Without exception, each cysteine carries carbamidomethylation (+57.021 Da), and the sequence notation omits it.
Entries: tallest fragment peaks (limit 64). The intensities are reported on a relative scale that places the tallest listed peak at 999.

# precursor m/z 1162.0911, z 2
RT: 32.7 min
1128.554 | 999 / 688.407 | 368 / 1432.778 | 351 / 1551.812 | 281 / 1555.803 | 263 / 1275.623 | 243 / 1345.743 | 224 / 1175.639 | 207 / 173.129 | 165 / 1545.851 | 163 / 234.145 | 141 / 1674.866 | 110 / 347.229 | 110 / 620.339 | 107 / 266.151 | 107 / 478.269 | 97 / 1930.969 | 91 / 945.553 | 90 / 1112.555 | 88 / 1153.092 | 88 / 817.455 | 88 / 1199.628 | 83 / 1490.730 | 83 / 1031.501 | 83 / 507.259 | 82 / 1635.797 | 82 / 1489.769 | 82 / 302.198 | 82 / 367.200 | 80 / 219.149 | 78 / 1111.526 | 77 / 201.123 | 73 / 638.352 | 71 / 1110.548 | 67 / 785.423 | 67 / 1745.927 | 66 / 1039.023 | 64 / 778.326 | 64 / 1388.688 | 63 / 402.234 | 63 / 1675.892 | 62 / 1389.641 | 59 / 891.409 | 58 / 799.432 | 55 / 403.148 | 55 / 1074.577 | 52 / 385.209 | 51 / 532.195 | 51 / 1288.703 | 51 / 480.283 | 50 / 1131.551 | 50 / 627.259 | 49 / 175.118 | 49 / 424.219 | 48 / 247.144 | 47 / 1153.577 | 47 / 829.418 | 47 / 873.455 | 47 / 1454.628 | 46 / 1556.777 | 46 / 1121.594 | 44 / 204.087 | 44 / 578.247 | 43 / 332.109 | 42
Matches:
1) VFSN(deam)EAELSGITEKEPLMLSK, fairly confident, 95%
Calculated monoisotopic mass: 2322.1665 Da
Precursor error: +0.5 ppm
Cleavages seen: 15 of 20
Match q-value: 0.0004
Annotated peaks: y2 (234.145), y3 (347.229), y4 (478.269), y6 (688.407), y7 (817.455), y8 (945.553), y9 (1074.577), y10 (1175.639), y11 (1288.703), y12 (1345.743), y13 (1432.778), y14 (1545.851), y16 (1745.927), y19^2+ (1039.023), y20^2+ (1112.555), b2 (247.144), b5 (578.247), b7 (778.326), b8 (891.409), b15 (1635.797), y7-18 (799.432), a2 (219.149), precursor-18^2+ (1153.092), precursor-17^2+ (1153.577), internal-LS-28 (173.129), internal-LS (201.123), internal-SN(deam)E (332.109), internal-SN(deam)EA (403.148)

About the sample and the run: Organism(s): Ursus arctos arctos. Experimental condition: material: blood plasma (EDTA); extract: 50K MWCO filter permeate. The proteins underwent trypsin digestion. Peptides were fragmented with HCD and the spectra were recorded on Q Exactive HF.